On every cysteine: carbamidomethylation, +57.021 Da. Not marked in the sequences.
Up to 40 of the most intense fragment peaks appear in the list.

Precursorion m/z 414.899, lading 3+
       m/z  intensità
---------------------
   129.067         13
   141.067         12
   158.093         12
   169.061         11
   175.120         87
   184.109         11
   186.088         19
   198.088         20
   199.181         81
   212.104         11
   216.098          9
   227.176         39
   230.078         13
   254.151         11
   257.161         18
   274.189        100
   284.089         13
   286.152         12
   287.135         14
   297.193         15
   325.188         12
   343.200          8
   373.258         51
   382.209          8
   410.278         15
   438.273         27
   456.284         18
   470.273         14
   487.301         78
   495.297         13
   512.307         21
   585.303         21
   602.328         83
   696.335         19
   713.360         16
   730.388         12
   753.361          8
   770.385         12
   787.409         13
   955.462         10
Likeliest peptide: LLASAGQDNVVR (99%)
Mods: none
Chemical formula: C52H91N17O18
Theoretical neutral mass: 1241.6728 Da
Bonds covered: 8 of 11
Labelled peaks:
int(AG) 129.07
y(1)-NH3 158.09
y(1) 175.12
int(GQ) 186.09
int(SAG-H2O) 198.09
a(2) 199.18
int(SAG) 216.10
b(2) 227.18
int(DN) 230.08
y(2)-NH3 257.16
y(2) 274.19
int(ASAG) 287.14
int(LASA) 343.20
y(3) 373.26
b(5)-H2O 438.27
b(5) 456.28
y(4)-NH3 470.27
y(4) 487.30
b(6)-H2O 495.30
y(5)-NH3 585.30
y(5) 602.33
y(6)-NH3 713.36
y(6) 730.39
y(7)-NH3 770.39
y(7) 787.41

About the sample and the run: In terms of species, the sample is from Homo sapiens. Digestion of the proteins employed trypsin. Peptides were fragmented with HCD.